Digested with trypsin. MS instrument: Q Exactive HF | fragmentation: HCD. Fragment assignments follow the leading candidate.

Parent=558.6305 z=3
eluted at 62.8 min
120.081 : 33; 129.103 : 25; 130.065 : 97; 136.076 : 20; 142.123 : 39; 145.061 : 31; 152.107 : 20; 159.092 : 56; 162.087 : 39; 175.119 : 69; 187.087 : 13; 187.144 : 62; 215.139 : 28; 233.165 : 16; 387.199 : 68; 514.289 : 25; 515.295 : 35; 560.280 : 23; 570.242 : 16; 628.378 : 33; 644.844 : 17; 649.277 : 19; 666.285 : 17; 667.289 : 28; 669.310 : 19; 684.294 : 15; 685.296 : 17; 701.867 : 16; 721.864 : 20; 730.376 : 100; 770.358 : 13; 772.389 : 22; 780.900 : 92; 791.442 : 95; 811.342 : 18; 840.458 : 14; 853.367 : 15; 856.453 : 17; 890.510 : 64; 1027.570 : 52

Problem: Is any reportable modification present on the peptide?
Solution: No, nothing to report.

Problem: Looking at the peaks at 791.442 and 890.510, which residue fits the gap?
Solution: The gap is 99.068, which matches valine (V), residue mass 99.068.

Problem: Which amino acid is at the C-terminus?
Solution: R, that is, arginine.

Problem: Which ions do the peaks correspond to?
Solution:
175.119: y1
387.199: y3
515.295: y4
628.378: y5
791.442: y6
890.510: y7
1027.570: y8
514.289: y8^2
644.844: y10^2
701.867: y11^2
730.376: y12^2
780.900: y13^2
215.139: b2
721.864: y12-NH3^2
772.389: y13-NH3^2
187.144: a2
120.081: imm(F)
136.076: imm(Y)

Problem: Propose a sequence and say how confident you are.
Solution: LTGNNFHVYLKPDR (almost certain, 99%)

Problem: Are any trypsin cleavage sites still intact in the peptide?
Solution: It has none.

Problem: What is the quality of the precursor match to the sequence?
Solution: Against the calculated m/z of 558.6301, the error is +0.7 ppm.

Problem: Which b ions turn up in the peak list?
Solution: b2.